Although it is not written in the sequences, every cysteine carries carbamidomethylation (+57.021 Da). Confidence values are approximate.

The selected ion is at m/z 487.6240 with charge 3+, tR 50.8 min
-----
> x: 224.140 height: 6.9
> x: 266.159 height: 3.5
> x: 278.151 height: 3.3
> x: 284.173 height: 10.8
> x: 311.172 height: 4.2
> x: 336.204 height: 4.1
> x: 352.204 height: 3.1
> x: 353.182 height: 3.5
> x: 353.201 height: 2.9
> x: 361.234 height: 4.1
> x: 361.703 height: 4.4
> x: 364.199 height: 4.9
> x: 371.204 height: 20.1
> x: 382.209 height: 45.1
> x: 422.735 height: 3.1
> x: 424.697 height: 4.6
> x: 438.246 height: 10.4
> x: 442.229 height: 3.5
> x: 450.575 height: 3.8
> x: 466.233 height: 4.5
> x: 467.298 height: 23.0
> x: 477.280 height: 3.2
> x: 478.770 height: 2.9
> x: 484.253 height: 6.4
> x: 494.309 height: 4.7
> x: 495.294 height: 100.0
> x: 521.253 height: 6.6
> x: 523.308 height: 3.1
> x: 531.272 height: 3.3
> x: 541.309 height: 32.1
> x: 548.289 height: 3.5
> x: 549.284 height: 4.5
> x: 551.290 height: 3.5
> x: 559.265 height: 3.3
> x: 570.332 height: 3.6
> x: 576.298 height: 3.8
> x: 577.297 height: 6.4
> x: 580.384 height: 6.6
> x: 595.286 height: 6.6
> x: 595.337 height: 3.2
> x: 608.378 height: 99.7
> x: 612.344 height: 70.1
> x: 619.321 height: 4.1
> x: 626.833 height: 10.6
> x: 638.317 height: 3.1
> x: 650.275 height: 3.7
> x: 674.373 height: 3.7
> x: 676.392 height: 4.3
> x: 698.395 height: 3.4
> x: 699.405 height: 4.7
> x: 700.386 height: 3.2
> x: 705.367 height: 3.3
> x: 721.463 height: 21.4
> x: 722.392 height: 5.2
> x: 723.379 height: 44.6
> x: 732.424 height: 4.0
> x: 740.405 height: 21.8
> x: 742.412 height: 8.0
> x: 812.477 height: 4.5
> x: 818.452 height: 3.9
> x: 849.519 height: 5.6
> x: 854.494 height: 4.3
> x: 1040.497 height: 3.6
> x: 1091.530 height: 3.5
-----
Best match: QIS(-h2o)AILIQAGISHK 0.80
Observed mass: 1459.850 Da
Marked peaks:
284.17,y2 +HK
371.20,y3 +S
541.31,y5 +GI
612.34,y6 +A
740.41,y7 +Q
311.17,b3 +QIS(-h2o)
382.21,b4 +A
495.29,b5 +I
608.38,b6 +L
721.46,b7 +I
849.52,b8 +Q
266.16,y2-H2O
722.39,y7-H2O
723.38,y7-NH3
361.70,y7-H2O++
224.14,b2-H2O
364.20,b4-H2O
477.28,b5-H2O
467.30,a5
580.38,a6

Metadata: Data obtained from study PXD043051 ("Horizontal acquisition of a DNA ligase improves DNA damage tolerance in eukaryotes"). The biological material was derived from Adineta vaga. Sample conditions: material: whole animal soluble protein extract. Protease used: trypsin. Instrument used: timsTOF Pro.